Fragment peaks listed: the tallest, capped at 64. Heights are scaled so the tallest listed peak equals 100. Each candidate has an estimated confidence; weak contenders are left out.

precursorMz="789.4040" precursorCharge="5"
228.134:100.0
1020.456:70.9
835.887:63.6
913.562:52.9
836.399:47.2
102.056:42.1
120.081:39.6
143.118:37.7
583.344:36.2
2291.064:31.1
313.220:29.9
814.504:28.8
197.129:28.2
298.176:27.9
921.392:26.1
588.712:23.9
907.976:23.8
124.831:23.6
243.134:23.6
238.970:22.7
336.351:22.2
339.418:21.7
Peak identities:
  102.056 imm E
  228.134 b3
  583.344 b6
  835.887 y16²⁺
  921.392 y8
  1020.456 y9
Interpretation: GAVLELISTEQKYETAIEIALGASAQHVVTDDEQSAR
Match confidence: 60%

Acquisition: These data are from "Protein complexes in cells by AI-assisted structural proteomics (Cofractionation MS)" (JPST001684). Organism(s): Bacillus subtilis subsp. subtilis str. 168. The sample: strain: 168. The proteins underwent trypsin digestion. Instrument = Q Exactive.